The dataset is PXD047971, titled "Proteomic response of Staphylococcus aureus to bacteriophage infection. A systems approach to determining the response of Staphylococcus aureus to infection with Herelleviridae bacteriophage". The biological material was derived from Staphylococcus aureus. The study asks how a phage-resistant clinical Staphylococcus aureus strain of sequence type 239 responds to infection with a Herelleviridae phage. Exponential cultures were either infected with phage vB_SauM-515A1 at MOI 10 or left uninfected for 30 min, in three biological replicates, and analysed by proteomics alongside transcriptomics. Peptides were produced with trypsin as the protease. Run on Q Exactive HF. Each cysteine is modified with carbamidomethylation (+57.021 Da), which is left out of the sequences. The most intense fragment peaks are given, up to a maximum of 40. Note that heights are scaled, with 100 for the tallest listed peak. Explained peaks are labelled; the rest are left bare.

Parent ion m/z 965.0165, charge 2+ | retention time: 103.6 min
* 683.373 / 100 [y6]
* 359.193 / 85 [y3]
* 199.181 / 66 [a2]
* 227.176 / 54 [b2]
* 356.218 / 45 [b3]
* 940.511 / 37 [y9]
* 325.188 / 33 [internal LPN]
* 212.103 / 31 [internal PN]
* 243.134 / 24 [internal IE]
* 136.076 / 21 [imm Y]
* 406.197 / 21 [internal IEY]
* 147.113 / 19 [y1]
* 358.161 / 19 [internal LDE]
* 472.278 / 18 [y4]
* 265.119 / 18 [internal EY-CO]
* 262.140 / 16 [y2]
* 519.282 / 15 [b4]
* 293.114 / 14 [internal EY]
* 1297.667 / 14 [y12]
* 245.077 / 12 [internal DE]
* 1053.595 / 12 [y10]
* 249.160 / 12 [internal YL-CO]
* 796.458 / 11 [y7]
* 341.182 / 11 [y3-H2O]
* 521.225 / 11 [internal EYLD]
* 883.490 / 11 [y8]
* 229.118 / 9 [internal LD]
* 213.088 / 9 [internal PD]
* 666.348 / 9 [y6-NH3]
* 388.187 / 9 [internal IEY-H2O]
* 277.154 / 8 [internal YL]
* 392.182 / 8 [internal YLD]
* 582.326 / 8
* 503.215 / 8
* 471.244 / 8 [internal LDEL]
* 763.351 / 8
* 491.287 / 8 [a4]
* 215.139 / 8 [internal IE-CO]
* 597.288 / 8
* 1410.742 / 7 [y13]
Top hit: IIEYLDELGSLPNLPDK (high, 99%)
Mods: none
Calculated monoisotopic mass: 1928.0143 Da
Precursor mass error: +2.2 ppm
Bonds covered: 13 of 16
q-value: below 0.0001
Stretches of unproven order: D6-E7, P12-N13